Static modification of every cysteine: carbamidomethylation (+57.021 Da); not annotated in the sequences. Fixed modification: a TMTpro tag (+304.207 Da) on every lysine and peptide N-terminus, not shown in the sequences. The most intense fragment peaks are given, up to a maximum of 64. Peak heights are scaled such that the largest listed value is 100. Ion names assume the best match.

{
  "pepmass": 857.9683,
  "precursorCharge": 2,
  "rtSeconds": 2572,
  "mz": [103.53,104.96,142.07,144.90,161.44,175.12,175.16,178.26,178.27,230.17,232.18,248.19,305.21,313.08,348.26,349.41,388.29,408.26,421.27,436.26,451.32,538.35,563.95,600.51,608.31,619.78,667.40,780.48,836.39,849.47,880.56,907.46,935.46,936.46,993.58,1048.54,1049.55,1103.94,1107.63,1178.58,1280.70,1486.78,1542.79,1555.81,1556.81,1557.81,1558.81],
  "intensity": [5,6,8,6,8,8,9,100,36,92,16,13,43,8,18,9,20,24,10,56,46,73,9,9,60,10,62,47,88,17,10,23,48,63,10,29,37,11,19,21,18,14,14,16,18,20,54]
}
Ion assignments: 451.32 (y1); 538.35 (y2); 667.40 (y3); 780.48 (y4); 993.58 (y6); 1107.63 (y7); 436.26 (b1); 608.31 (b3); 836.39 (b5); 935.46 (b6); 1048.54 (b7); 408.26 (a1); 907.46 (a6); 305.21 (tag ion); 1049.55 (b7 iso1)
Leading candidate: MGDNNVIESK
Certainty: 99%
Elemental formula: C60[13C]14H125N15[15N]4O24S; Theoretical neutral mass: 1713.9217 Da; Mass error: +0.2 ppm; Matched intensity: 50%; Backbone bonds with an ion: 8 of 9; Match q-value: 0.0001; Organism: Mus musculus; Stretches of unproven order: G2-D3

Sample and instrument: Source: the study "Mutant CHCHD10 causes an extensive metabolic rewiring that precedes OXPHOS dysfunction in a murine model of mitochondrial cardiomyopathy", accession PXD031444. Derived from Mus musculus. Sample details: material: heart. Proteolysis: trypsin. Data were collected with HCD fragmentation on Orbitrap Fusion Lumos.